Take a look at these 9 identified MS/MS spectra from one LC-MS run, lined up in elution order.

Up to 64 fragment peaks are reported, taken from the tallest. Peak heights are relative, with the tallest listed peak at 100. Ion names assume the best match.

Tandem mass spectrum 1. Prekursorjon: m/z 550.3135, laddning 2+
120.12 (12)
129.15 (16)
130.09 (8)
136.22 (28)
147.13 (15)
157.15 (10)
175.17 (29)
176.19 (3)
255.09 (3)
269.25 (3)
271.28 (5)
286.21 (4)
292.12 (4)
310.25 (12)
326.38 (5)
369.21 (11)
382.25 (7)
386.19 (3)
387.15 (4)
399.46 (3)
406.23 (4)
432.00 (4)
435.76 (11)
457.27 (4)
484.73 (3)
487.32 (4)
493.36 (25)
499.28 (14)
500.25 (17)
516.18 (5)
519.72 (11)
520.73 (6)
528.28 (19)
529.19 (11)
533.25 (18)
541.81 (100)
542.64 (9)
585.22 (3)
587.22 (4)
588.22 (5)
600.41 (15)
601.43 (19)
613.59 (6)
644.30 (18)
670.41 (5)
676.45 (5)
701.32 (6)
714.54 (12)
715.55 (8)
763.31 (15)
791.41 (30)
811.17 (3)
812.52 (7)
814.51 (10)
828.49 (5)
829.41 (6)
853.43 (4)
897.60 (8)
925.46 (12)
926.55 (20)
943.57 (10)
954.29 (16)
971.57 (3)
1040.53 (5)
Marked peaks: 175.17 y1+, 386.19 y3+, 487.32 y4+, 588.22 y5+, 701.32 y6+, 814.51 y7+, 943.57 y8+, 286.21 b2+, 613.59 b5+, 714.54 b6+, 925.46 b8+, 157.15 y1-H2O+, 271.28 y2-H2O+, 369.21 y3-NH3+, 926.55 y8-NH3+, 269.25 b2-NH3+, 382.25 b3-NH3+, 129.15 a1+, 897.60 a8+, 541.81 p-H2O++
Best hit: REILTTPNR, confident, 99%
Calculated monoisotopic mass: 1098.6146 Da | Explained intensity: 40% | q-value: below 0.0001 | Protein: Maternal embryonic leucine zipper kinase (MELK, Q14680) | Residues: 455-463

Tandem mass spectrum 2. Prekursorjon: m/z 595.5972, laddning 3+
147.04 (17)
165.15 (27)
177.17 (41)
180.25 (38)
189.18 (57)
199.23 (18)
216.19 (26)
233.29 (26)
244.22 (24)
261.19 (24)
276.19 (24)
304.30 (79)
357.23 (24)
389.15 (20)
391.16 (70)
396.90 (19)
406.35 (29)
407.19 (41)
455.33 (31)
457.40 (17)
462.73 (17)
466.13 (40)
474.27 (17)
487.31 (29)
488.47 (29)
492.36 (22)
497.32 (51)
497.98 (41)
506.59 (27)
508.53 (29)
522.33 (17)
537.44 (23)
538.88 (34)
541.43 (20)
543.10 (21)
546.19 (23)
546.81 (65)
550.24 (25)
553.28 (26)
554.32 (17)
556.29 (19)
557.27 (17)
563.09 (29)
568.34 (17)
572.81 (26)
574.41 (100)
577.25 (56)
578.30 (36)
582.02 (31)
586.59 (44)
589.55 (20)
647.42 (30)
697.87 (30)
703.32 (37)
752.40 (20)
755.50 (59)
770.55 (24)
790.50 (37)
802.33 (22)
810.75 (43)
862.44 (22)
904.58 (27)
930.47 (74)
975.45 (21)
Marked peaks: 147.04 y1+, 487.31 y4+, 244.22 y4++, 574.41 y5+, 703.32 y6+, 790.50 y7+, 904.58 y8+, 582.02 y10++, 647.42 y11++, 697.87 y12++, 755.50 y13++, 546.81 y14+++, 276.19 b2+, 391.16 b3+, 492.36 b4+, 752.40 b6+, 556.29 y5-H2O+, 474.27 b4-H2O+
Best hit: M(ox)QDTMEENSESALRK, confident, 99%
Calculated monoisotopic mass: 1783.7717 Da | Explained intensity: 32% | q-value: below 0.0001 | Protein: Tyrosine-protein phosphatase non-receptor type 2 (PTPN2, P17706) | Residues: 337-351

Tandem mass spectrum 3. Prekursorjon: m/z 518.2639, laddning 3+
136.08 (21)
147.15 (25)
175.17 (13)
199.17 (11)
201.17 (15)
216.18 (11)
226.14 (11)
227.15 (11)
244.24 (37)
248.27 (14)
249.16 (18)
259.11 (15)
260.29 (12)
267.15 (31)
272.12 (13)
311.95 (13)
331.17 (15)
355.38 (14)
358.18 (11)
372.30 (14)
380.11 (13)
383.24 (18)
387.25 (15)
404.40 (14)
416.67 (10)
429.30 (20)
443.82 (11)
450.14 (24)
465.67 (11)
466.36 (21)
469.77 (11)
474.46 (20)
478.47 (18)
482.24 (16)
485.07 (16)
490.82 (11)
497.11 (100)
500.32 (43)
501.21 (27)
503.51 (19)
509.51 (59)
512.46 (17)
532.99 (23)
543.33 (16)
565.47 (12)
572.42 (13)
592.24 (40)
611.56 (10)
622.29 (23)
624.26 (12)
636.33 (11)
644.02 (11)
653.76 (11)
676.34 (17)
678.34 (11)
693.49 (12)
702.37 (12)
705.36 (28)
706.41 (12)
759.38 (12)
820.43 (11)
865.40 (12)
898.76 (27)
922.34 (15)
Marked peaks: 147.15 y1+, 248.27 y2+, 636.33 y5+, 387.25 y6++, 466.36 y8++, 644.02 y11++, 267.15 b2+, 380.11 b3+, 622.29 b5+, 693.49 b6+, 532.99 b9++, 249.16 b2-H2O+, 512.46 p-H2O+++
Best hit: HEILEASHM(ox)IQTK, confident, 99%
Calculated monoisotopic mass: 1551.7715 Da | Explained intensity: 20% | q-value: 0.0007 | Protein: Progesterone-induced-blocking factor 1 (PIBF1, Q8WXW3) | Residues: 285-297

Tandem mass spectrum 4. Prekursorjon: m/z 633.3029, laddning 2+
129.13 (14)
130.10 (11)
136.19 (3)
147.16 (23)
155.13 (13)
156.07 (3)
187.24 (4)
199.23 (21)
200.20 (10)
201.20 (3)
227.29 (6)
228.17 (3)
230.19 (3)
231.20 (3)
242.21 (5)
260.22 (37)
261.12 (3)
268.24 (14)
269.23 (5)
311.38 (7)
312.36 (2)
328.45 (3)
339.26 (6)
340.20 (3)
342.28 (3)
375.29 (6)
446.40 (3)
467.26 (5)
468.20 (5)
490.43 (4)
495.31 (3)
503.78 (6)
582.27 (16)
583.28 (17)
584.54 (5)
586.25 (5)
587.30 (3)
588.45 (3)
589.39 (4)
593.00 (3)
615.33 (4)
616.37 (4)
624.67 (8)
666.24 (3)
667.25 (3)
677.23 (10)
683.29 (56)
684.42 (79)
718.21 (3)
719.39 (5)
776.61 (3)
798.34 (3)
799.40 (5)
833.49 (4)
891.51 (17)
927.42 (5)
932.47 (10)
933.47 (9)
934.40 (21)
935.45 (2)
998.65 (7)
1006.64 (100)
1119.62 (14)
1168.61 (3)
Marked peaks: 147.16 y1+, 260.22 y2+, 375.29 y3+, 490.43 y4+, 589.39 y5+, 833.49 y7+, 677.23 b5+, 776.61 b6+, 891.51 b7+, 1006.64 b8+, 1119.62 b9+, 129.13 y1-H2O+, 242.21 y2-H2O+
Best hit: FEREDVDDIK, confident, 99%
Calculated monoisotopic mass: 1264.5935 Da | Explained intensity: 36% | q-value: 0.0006 | Protein: Synaptosomal-associated protein 47 (SNAP47, Q5SQN1) | Residues: 295-304

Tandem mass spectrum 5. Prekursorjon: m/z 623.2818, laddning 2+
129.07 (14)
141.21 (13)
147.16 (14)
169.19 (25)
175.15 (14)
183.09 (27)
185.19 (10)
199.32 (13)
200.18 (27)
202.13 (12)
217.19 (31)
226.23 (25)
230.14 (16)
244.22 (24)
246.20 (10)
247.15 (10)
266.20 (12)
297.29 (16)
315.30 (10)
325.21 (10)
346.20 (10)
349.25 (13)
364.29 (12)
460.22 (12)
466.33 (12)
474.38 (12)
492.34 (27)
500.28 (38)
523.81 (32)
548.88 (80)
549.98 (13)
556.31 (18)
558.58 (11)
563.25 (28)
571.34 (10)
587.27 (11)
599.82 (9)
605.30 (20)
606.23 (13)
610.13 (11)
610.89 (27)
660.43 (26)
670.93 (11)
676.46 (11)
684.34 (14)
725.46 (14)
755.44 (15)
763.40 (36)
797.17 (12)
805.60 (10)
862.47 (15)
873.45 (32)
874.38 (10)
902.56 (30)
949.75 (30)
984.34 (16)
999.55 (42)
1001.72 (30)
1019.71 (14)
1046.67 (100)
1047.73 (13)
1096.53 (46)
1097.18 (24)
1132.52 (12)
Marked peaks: 175.15 y1+, 246.20 y2+, 556.31 y4+, 873.45 y7+, 1001.72 y8+, 1132.52 y9+, 460.22 b4+, 217.19 a2+, 874.38 y7+ M+1
Best hit: IMQSDDYFAR, probable, 90%
Calculated monoisotopic mass: 1244.5496 Da | Explained intensity: 13% | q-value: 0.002 | Protein: Signal-induced proliferation-associated 1-like protein 2 (SIPA1L2, Q9P2F8) | Residues: 27-36

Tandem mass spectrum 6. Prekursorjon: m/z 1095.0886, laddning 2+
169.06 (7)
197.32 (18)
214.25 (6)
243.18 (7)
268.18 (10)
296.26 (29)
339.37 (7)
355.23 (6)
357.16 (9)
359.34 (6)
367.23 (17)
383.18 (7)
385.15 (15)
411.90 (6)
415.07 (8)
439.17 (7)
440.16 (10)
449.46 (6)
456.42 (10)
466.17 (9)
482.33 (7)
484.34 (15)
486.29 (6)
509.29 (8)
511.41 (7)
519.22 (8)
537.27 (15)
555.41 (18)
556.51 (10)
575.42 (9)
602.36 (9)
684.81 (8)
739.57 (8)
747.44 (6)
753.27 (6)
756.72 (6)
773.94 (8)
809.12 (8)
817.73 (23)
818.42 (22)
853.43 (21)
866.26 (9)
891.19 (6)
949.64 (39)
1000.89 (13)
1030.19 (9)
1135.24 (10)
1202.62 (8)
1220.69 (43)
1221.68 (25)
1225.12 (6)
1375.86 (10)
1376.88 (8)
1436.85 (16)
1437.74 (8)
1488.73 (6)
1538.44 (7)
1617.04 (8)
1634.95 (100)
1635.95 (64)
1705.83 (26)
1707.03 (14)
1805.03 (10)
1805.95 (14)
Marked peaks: 602.36 y5+, 739.57 y6+, 949.64 y8+, 1220.69 y11+, 1436.85 y13+, 1634.95 y15+, 1705.83 y16+, 853.43 y16++, 1805.03 y17+, 385.15 b4+, 484.34 b5+, 555.41 b6+, 243.18 y2-NH3+, 355.23 y3-H2O+, 1202.62 y11-H2O+, 809.12 y15-H2O++, 268.18 b3-H2O+, 367.23 b4-H2O+, 466.17 b5-H2O+, 537.27 b6-H2O+, 456.42 a5+, 1221.68 y11+ M+1, 1437.74 y13+ M+1, 1635.95 y15+ M+1, 1707.03 y16+ M+1
Best hit: TSPVVAPTSEPSSPLHTQLLK, probable, 90%
Calculated monoisotopic mass: 2188.1739 Da | Explained intensity: 59% | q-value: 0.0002 | Protein: SLIT-ROBO Rho GTPase-activating protein 2 (SRGAP2, O75044) | Residues: 982-1002

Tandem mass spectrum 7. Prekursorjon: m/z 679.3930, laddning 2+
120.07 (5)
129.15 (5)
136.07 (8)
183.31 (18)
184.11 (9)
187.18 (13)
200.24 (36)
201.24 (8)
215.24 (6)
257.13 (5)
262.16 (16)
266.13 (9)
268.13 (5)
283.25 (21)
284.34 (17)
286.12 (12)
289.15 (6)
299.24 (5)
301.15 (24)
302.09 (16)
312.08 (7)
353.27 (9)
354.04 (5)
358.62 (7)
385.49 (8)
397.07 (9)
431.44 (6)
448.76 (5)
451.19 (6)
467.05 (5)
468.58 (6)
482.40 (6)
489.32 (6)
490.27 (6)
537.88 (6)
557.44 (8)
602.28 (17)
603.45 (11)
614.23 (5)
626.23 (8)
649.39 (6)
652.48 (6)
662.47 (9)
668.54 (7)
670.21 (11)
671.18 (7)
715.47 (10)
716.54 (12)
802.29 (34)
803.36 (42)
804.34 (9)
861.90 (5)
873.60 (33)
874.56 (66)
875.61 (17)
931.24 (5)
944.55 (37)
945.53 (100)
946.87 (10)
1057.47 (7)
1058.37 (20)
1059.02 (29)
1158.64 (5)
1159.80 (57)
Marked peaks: 262.16 y2+, 489.32 y4+, 602.28 y5+, 715.47 y6+, 802.29 y7+, 873.60 y8+, 944.55 y9+, 1158.64 y11+, 200.24 b2+, 301.15 b3+, 283.25 b3-H2O+, 397.07 b4-NH3+, 626.23 b7-NH3+, 670.21 p-H2O++
Best hit: AQTLAASILNISR, confident, 99%
Calculated monoisotopic mass: 1356.7725 Da | Explained intensity: 29% | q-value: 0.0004 | Protein: Centlein (CNTLN, Q9NXG0) | Residues: 1322-1334

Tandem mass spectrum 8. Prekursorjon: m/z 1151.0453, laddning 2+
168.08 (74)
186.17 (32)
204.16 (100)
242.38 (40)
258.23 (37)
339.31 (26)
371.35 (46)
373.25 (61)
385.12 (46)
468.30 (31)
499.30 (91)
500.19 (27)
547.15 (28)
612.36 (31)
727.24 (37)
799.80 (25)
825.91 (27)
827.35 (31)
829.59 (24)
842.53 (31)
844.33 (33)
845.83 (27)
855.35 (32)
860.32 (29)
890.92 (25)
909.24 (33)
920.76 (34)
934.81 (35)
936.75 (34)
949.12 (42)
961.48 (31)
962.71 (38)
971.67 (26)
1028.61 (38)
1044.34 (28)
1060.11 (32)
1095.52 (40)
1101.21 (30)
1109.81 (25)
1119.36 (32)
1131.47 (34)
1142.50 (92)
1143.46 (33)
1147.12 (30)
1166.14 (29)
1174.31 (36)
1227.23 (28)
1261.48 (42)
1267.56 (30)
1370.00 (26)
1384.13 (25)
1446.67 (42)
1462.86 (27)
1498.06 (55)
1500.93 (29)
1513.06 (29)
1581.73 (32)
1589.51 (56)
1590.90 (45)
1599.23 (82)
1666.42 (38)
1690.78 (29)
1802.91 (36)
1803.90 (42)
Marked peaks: 373.25 y3+, 961.48 y7+, 1446.67 y12+, 845.83 y14++, 1802.91 y15+, 258.23 b2+, 371.35 b3+, 499.30 b4+, 612.36 b5+, 727.24 b6+, 855.35 b7+, 1142.50 p-H2O++, 500.19 b4+ M+1, 1803.90 y15+ M+1
Best hit: C(cam)PLQIDQPSTSIWEC(cam)LPEK, confident, 99%
Calculated monoisotopic mass: 2300.0817 Da | Explained intensity: 26% | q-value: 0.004 | Protein: Protein FAM53B (FAM53B, Q14153) | Residues: 56-74

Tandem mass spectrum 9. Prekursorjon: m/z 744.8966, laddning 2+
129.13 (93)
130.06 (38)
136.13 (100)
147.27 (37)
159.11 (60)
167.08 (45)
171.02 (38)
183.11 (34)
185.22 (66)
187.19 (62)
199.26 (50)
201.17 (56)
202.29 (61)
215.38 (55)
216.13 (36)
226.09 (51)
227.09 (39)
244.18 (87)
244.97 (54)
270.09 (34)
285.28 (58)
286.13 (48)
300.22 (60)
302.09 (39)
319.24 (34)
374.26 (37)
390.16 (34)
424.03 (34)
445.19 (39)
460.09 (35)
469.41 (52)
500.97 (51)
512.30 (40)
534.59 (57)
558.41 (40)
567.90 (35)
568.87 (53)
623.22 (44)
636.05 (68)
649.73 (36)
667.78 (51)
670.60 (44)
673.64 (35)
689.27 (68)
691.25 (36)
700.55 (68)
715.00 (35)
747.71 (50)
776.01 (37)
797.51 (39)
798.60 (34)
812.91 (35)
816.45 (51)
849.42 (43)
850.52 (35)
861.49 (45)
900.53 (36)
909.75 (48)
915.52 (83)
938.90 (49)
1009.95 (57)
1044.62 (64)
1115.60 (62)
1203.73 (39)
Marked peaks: 147.27 y1+, 816.45 y7+, 915.52 y8+, 1044.62 y9+, 558.41 y10++, 202.29 b2+, 445.19 b5+, 129.13 y1-H2O+, 374.26 y3+ or b4+, 1115.60 y10+ or b11+
Best hit: NSTAAEVIESLINK, confident, 99%
Calculated monoisotopic mass: 1487.7831 Da | Explained intensity: 18% | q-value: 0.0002 | Protein: Unconventional myosin-IXa (MYO9A, B2RTY4) | Residues: 39-52

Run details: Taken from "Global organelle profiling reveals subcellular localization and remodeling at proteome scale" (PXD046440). Organisms in this study: Homo sapiens and Human coronavirus OC43. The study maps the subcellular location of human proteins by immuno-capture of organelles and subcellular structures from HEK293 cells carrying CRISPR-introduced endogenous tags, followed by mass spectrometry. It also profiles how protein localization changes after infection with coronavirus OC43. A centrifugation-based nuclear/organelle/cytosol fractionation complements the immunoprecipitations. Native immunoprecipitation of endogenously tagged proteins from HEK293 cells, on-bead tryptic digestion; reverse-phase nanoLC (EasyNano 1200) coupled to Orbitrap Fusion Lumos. The sample was digested using trypsin. Acquisition: HCD on Orbitrap Fusion Lumos. Low-resolution MS/MS; allow 0.5 m/z on fragment masses.